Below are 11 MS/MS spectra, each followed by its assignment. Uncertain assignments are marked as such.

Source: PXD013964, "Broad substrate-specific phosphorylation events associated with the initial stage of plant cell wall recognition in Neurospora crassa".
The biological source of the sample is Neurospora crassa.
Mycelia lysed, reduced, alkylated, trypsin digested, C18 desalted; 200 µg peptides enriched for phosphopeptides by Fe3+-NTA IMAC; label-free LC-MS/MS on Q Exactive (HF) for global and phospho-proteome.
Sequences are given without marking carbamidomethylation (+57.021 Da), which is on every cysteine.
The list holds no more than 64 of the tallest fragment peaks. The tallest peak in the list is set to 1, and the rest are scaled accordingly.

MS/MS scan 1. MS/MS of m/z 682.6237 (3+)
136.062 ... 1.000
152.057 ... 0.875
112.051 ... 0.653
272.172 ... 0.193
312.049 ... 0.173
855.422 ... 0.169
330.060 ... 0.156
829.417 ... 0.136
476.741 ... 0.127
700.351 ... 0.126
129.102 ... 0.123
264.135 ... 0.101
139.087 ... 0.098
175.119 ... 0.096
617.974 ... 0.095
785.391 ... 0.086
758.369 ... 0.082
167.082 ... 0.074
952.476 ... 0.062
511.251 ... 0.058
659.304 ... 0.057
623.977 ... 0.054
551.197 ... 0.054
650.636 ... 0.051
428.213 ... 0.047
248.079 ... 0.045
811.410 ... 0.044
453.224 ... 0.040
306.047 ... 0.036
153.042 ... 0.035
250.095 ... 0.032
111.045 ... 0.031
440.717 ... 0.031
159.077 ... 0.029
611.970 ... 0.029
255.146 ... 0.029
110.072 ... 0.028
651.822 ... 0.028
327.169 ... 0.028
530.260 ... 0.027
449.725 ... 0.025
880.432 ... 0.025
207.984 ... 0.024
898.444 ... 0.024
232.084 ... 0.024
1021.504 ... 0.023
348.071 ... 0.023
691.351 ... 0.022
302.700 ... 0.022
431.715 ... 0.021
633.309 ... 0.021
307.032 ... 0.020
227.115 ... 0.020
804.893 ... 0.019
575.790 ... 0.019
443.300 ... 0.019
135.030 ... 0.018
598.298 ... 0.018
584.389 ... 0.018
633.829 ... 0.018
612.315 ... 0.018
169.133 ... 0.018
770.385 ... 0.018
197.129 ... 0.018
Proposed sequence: S[Phospho]TSREGTKS[Phospho]PPVEEEPR
Match probability: 60%
Lower-ranked matches: STS[Phospho]REGTKS[Phospho]PPVEEEPR (prob. 20%); STSREGT[Phospho]KS[Phospho]PPVEEEPR (prob. 10%); ST[Phospho]SREGTKS[Phospho]PPVEEEPR (prob. 5%)
Same sequence; the site is what is uncertain.
Fragment annotation (best match): y1 175.12; y2-NH3 255.15; y2 272.17; y7^2 428.21; y8^2 476.74; y9-H3PO4^2 511.25; y4 530.26; y5 659.30; y6 758.37; b8-H3PO4 829.42; y7 855.42; y8 952.48; y9-H3PO4 1021.50

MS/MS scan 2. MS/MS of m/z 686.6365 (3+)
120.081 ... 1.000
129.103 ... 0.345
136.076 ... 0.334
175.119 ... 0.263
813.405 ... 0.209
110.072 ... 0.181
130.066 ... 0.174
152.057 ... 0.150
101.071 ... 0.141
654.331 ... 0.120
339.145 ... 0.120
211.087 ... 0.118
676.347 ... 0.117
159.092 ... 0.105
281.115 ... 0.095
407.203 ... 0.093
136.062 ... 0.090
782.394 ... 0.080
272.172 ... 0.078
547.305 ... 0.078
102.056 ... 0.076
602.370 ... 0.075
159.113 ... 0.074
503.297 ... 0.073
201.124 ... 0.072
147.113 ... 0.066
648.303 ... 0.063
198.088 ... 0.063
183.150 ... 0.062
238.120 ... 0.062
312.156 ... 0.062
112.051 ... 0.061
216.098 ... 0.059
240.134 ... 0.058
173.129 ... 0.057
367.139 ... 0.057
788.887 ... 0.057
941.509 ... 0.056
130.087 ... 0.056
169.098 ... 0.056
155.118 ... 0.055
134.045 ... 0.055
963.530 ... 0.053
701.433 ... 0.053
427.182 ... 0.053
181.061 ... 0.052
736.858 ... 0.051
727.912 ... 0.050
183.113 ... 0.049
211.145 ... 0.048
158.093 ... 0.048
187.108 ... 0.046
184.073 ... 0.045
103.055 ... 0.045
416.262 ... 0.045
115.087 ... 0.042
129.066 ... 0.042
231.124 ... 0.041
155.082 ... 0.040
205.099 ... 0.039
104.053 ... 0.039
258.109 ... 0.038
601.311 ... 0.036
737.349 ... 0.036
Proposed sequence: QS[Phospho]WSQEQYKHEMQLR
Match probability: 80%
Lower-ranked matches: QSWS[Phospho]QEQYKHEMQLR (prob. 20%)
Same sequence; the site is what is uncertain.
Fragment annotation (best match): a1 101.07; imm. E 102.06; imm. M 104.05; imm. H 110.07; imm. Y 136.08; y1-NH3 158.09; imm. W 159.09; y1 175.12; b2-H3PO4 198.09; y6^2 407.20; y3 416.26; y4 547.31; y5 676.35; y11-NH3^2 736.86; y11-NH3^2 M+1 737.35; y12^2 788.89; y6 813.41; y7 941.51

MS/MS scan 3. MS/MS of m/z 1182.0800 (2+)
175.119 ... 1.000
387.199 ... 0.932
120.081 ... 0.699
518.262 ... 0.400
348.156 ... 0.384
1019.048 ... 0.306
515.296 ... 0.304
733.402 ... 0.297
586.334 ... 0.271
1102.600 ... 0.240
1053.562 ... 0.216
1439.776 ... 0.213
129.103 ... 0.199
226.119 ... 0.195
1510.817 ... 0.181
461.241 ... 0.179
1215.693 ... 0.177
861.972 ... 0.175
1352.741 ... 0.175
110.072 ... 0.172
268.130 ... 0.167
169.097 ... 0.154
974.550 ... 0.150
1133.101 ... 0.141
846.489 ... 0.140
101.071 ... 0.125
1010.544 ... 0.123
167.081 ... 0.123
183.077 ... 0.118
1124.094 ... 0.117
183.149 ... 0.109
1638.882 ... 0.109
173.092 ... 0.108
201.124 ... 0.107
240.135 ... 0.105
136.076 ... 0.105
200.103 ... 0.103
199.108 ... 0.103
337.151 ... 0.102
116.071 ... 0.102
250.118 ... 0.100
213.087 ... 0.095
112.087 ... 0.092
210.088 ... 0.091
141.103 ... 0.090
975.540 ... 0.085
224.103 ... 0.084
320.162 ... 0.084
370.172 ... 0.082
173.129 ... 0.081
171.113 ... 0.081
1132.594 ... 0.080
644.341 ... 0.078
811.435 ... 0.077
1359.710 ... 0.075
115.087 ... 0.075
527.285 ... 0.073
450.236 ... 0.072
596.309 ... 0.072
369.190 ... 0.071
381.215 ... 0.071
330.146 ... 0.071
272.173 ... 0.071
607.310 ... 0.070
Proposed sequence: no reliable match

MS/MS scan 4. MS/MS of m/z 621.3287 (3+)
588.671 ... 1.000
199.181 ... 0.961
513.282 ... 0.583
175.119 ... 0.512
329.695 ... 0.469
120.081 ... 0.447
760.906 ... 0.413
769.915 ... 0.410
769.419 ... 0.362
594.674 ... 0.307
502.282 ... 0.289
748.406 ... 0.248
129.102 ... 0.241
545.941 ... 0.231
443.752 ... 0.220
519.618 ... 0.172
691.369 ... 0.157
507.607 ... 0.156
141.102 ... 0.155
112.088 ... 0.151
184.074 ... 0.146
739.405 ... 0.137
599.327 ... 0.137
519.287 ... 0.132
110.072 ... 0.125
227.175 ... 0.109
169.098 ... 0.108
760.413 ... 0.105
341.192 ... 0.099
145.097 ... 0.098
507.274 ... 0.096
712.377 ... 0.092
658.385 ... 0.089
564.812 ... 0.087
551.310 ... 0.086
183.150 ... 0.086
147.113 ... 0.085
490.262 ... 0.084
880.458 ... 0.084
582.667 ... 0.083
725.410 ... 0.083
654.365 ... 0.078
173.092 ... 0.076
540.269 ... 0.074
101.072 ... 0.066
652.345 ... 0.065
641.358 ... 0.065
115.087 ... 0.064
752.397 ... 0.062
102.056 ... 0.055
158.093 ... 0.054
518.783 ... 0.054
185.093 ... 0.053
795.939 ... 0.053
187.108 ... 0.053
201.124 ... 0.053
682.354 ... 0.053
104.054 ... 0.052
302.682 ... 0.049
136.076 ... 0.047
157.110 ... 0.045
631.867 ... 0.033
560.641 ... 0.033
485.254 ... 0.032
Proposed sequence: LIPSRS[Phospho]LEIDRPVMR
Match probability: 90%
Lower-ranked matches: LIPS[Phospho]RSLEIDRPVMR (prob. 10%)
Same sequence; the site is what is uncertain.
Fragment annotation (best match): imm. E 102.06; imm. M 104.05; imm. R-NH3 112.09; y1-H2O 157.11; y1-NH3 158.09; y1 175.12; PS internal 185.09; a2 199.18; b2 227.18; y5^2 329.70; PSR internal 341.19; y7^2 443.75; y4-NH3 485.25; y4 502.28; y13^3 545.94; y9^2 564.81; precursor-H3PO4^3 588.67; y10-H3PO4^2 599.33; b11-H3PO4^2 631.87; y5-NH3 641.36; y5 658.39; y13-H3PO4^2 769.42; b13-H2O^2 769.92

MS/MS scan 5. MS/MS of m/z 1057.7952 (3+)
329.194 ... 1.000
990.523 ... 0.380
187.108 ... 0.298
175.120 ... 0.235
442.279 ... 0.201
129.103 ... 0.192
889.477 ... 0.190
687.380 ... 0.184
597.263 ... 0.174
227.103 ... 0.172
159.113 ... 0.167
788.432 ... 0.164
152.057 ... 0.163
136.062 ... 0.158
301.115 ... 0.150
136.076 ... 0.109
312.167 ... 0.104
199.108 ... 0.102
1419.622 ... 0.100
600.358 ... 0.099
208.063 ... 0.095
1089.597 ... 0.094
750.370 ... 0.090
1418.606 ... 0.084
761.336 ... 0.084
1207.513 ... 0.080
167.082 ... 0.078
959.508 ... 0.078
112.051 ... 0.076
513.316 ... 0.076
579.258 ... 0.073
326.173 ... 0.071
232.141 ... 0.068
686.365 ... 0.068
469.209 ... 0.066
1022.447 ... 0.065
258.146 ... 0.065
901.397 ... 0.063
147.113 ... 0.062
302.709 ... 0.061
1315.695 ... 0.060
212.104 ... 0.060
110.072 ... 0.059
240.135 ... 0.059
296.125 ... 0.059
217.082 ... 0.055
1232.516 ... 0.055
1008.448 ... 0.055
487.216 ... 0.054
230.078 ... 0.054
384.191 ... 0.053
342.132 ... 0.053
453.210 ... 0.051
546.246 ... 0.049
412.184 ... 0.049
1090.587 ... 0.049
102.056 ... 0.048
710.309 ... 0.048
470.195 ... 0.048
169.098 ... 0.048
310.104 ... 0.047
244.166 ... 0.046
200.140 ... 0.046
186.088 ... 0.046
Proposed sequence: no reliable match

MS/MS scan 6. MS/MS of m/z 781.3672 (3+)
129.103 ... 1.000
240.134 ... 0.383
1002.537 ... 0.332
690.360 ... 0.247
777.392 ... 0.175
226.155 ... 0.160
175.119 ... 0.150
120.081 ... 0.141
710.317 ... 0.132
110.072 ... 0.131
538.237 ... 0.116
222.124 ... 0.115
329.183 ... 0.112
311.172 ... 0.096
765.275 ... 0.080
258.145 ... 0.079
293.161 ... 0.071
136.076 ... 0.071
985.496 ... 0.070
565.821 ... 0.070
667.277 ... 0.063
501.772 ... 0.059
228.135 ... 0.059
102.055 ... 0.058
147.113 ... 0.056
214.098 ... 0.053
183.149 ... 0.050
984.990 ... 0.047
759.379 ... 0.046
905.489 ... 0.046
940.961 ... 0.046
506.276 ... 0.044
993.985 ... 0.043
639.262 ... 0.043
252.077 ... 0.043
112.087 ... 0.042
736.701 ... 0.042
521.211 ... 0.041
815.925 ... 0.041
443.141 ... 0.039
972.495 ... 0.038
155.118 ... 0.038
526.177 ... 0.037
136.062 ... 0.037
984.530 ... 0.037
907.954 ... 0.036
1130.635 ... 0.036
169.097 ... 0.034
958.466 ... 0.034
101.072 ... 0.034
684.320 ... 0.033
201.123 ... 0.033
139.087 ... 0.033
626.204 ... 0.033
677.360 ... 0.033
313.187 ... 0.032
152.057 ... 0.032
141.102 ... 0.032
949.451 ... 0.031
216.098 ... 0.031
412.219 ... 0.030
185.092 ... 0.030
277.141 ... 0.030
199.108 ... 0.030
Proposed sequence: EKATS[Phospho]DEEIEKPKSPSPFSR
Match probability: 90%
Lower-ranked matches: EKAT[Phospho]SDEEIEKPKSPSPFSR (prob. 5%)
Same sequence; the site is what is uncertain.
Fragment annotation (best match): a1 102.06; imm. R-NH3 112.09; imm. F 120.08; y1 175.12; SP internal 185.09; KP internal 226.16; b2-H2O 240.13; b2 258.15; b3-H2O 311.17; PKS internal 313.19; b3 329.18; b4-H2O 412.22; y9^2 501.77; y4 506.28; y10^2 565.82; y6 690.36; y7-H2O 759.38; y7 777.39; y14^2 815.93; y8 905.49; y16-H3PO4^2 907.95; y9-H2O 984.53; y18-H3PO4^2 993.99; y9 1002.54; y10 1130.64

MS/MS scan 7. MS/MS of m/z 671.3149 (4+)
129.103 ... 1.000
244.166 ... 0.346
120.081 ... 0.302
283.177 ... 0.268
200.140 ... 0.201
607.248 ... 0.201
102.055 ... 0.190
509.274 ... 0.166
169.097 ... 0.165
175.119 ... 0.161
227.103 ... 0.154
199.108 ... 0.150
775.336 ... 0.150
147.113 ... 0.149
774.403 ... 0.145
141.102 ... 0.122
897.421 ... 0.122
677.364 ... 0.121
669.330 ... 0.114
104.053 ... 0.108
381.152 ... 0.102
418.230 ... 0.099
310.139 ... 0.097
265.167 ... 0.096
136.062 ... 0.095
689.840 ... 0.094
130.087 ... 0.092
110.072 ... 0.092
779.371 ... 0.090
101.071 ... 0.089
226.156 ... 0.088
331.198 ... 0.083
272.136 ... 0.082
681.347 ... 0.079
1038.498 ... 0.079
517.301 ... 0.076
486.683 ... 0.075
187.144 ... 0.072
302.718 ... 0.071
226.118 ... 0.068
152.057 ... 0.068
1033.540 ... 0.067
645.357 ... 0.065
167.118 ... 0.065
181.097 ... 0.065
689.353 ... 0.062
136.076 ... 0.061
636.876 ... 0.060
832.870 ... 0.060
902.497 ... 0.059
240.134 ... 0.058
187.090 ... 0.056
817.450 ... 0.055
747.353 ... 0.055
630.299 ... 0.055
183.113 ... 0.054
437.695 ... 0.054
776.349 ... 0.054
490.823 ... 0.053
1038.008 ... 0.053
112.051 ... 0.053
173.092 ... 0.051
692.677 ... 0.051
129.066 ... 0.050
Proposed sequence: KAT[Phospho]PEPAIGDDKDTEMKEQVSSPK at M+1
Match probability: 99%
Fragment annotation: imm. Q 101.07; imm. E 102.06; imm. M 104.05; y1-H2O 129.10; y1-NH3 130.09; y1 147.11; b2-NH3 183.11; b2 200.14; y2-H2O 226.16; y2 244.17; b3-H3PO4 283.18; y3 331.20; b3 381.15; y4 418.23; b5-H3PO4 509.27; y5 517.30; b5 607.25; y6 645.36; b7-H3PO4 677.36; y12^2 689.84; a7 747.35; y7 774.40; b7 775.34; b7 M+1 776.35; y16^2 897.42; y8 902.50; y9 1033.54; y19^2 1038.01; y19^2 M+1 1038.50

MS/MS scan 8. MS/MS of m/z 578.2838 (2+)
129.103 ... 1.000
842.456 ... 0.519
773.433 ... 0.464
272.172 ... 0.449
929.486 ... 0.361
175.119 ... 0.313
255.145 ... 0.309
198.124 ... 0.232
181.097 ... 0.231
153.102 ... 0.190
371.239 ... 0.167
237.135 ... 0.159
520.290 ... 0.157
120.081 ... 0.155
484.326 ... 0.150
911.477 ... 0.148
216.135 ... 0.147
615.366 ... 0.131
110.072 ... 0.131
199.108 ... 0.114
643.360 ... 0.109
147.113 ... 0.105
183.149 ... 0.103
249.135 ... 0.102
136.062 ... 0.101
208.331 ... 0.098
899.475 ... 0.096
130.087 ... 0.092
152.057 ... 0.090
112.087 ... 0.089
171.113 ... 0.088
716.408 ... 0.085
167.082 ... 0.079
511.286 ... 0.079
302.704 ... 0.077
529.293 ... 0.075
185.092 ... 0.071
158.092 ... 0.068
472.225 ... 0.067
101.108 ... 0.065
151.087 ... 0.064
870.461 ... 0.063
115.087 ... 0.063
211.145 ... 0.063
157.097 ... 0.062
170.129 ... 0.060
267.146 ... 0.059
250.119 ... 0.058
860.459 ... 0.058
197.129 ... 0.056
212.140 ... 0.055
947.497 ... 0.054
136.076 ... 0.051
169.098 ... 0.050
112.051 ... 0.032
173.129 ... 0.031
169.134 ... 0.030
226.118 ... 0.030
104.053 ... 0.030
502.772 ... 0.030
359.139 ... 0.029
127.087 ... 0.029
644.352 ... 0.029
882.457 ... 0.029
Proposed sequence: KSS[Phospho]GTMIVPR
Match probability: 95%
Fragment annotation: a1 101.11; imm. M 104.05; imm. R-NH3 112.09; y1-NH3 158.09; VP-CO internal 169.13; y1 175.12; VP internal 197.13; b2-H2O 198.12; b2-NH3 199.11; b2 216.14; y2-NH3 255.15; y2 272.17; y3 371.24; y4 484.33; precursor-H3PO4^2 529.29; y5 615.37; y6 716.41; y7 773.43; y8-H3PO4 842.46; y9-H3PO4 929.49

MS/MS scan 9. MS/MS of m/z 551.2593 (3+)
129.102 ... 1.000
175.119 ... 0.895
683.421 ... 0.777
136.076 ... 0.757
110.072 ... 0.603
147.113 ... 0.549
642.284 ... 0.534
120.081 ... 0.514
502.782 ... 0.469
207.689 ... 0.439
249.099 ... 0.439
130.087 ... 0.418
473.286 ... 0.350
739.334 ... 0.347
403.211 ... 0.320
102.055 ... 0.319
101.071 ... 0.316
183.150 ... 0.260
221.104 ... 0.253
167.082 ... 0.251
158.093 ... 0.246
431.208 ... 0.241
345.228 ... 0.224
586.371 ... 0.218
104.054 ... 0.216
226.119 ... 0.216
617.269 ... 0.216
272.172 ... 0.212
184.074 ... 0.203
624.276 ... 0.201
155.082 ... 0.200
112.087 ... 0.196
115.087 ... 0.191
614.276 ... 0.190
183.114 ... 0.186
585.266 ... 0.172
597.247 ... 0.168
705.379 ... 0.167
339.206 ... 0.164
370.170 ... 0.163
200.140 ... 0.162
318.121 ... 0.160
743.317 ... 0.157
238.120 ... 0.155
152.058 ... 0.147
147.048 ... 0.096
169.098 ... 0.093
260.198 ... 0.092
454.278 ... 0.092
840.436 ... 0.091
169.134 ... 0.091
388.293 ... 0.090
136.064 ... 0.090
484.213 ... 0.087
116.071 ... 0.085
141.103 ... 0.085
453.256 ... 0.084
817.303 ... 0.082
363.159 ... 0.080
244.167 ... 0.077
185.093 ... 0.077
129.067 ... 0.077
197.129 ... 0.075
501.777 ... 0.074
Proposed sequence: QRMS[Phospho]EEQPLQVAR
Match probability: 99%
Fragment annotation: a1 101.07; imm. E 102.06; imm. M 104.05; imm. R-NH3 112.09; y1-NH3 158.09; y1 175.12; QPL internal 339.21; y3 345.23; y4 473.29; EEQP internal 484.21; y5 586.37; b5-H3PO4 614.28; y6 683.42; b12^2 739.33; b6-H3PO4 743.32

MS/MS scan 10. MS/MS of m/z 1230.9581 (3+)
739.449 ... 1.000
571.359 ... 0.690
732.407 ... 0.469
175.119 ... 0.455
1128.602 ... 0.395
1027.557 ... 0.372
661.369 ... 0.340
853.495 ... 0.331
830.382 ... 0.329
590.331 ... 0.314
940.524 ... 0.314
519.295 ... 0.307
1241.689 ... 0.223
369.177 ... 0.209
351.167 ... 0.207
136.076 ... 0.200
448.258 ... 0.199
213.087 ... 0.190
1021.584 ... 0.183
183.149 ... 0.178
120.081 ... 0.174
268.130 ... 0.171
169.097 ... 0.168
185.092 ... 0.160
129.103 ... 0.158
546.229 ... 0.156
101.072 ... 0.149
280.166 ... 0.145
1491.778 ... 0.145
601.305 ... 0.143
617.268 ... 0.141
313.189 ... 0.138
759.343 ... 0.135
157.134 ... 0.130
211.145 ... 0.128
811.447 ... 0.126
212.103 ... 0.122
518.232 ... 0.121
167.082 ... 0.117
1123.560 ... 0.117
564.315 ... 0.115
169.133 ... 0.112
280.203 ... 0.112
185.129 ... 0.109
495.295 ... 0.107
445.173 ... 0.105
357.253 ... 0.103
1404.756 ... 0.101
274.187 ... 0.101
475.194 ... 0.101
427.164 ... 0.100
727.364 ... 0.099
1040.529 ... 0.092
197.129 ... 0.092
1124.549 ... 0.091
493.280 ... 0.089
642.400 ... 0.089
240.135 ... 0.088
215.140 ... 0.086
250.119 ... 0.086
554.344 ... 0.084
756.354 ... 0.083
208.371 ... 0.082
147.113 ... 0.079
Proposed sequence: APS[Phospho]PLAAAAPITPDMTPSTTLLSYLTSSNPAPSLVR at M+2
Match probability: 99%
Fragment annotation: imm. Y 136.08; LA-CO internal 157.13; PS-H2O internal 167.08; b2 169.10; y1 175.12; PL-CO internal 183.15; PS internal 185.09; LA internal 185.13; IT-H2O internal 197.13; PL internal 211.15; NP internal 212.10; PD internal 213.09; IT internal 215.14; AAP internal 240.14; y2 274.19; y6-NH3^2 313.19; TPDM internal 445.17; b5-H3PO4 448.26; PS[Phospho]PL internal 475.19; PLAAAA internal 495.30; a5 518.23; b6-H3PO4 519.30; b5 546.23; y5 571.36; b7-H3PO4 590.33; b6 617.27; y6 642.40; b8-H3PO4 661.37; b9-H3PO4 732.41; y7 739.45; b8 759.34; b9 830.38; y8 853.50; y9 940.52; y10 1027.56; b11 1040.53; b12-H2O 1123.56; b12-H2O M+1 1124.55; y11 1128.60; y12 1241.69; y13 1404.76; y14 1491.78

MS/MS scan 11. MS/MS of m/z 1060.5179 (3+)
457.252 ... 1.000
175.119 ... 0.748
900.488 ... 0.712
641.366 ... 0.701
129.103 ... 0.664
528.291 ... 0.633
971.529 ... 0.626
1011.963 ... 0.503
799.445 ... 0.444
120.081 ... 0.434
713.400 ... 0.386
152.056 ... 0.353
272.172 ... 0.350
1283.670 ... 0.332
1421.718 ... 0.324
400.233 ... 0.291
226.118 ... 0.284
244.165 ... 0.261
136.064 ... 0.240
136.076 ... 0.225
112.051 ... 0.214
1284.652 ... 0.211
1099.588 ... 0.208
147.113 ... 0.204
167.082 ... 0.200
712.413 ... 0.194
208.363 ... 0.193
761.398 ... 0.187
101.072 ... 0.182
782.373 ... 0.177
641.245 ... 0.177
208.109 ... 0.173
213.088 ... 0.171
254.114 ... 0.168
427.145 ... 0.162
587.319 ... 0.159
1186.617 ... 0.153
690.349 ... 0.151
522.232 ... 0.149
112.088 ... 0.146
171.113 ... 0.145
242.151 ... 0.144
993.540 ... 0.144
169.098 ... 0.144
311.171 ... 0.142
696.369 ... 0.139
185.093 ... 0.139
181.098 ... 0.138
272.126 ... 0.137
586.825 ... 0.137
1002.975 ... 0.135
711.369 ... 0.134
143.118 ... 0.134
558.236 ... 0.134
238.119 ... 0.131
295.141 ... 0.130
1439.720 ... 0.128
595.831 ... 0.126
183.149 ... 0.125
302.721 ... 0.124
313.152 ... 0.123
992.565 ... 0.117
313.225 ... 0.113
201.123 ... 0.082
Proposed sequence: KAIQNGTPLS[Phospho]PTLAGISS[Phospho]PSQATSALAGPGAR
Match probability: 55%
Lower-ranked matches: KAIQNGTPLS[Phospho]PTLAGIS[Phospho]SPSQATSALAGPGAR (prob. 15%); KAIQNGTPLSPT[Phospho]LAGISS[Phospho]PSQATSALAGPGAR (prob. 15%); KAIQNGTPLSPT[Phospho]LAGIS[Phospho]SPSQATSALAGPGAR (prob. 5%)
Same sequence; the site is what is uncertain.
Fragment annotation (best match): imm. Q 101.07; imm. R-NH3 112.09; GI-CO internal 143.12; PS-H2O internal 167.08; GI internal 171.11; y1 175.12; PS internal 185.09; IS internal 201.12; AGP internal 226.12; IQ internal 242.15; PSQ-H2O internal 295.14; PSQ internal 313.15; b3 313.23; y4 400.23; y5 457.25; y6 528.29; b12-H3PO4^2 595.83; y7 641.37; b7-NH3 696.37; y8 712.41; b7 713.40; y9 799.45; y10 900.49; y11 971.53; b10-H3PO4 992.57; y12 1099.59; y13 1186.62; y14 1283.67; y16-H3PO4 1439.72